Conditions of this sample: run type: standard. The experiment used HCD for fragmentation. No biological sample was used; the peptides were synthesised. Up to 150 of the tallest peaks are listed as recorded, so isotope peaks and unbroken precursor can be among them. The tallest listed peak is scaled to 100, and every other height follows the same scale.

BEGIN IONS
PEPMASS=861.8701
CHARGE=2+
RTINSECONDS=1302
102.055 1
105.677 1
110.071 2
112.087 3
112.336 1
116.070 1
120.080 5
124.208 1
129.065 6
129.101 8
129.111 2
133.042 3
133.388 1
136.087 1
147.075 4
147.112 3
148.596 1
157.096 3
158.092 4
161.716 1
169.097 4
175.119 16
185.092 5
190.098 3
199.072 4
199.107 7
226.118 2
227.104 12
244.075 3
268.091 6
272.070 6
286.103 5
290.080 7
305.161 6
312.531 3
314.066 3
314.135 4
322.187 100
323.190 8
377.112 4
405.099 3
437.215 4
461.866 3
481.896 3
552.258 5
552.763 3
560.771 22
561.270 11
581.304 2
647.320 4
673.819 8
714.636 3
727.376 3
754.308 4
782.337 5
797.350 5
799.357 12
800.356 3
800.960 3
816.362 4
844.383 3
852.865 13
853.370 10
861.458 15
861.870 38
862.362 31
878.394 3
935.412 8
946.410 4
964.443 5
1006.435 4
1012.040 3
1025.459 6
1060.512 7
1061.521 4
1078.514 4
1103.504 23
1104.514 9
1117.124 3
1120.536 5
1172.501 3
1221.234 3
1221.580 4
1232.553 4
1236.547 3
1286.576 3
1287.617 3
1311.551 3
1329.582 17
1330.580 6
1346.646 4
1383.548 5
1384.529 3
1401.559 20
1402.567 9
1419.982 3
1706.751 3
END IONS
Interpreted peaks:
175.119  y1
322.187  y2
437.215  y3
1120.536  y10
560.771  y10 2+
673.819  y12 2+
797.350  y14 2+
290.080  b2
377.112  b3
1401.559  b13
158.092  y1-NH3
305.161  y2-NH3
647.320  y5-NH3
878.394  y7-NH3
935.412  y8-NH3
1103.504  y10-NH3
552.258  y10-NH3 2+
1232.553  y11-NH3
272.070  b2-H2O
1383.548  b13-H2O
1384.529  b13-NH3
102.055  a1
852.865  p-H2O 2+
861.870  p 2+
129.065  internal-AG
157.096  internal-SP-CO
169.097  internal-PA
185.092  internal-SP
199.107  internal-PE-CO
226.118  internal-PAG
227.104  internal-PE
314.135  internal-SPE
112.087  immonium R-NH3
120.080  immonium F
133.042  immonium C(cam)
323.190  y2 iso1
552.763  y10-NH3 2+ iso1
561.270  y10 2+ iso1
853.370  p-H2O 2+ iso1
1104.514  y10-NH3 iso1
1402.567  b13 iso1
Peptide matches:
1) EC[Carbamidomethyl]SPEPAGC[Carbamidomethyl]AARDFR (99%)
Modified residues: carbamidomethylation on C2 and carbamidomethylation on C9; Molecular formula: C69H107N23O25S2; Calculated monoisotopic mass: 1721.7250 Da; Precursor mass error: +0.4 ppm; Explained intensity: 63%; Measured neutral mass: 1721.726 Da; Residues whose order the peaks leave open: P4-E5, P6-R12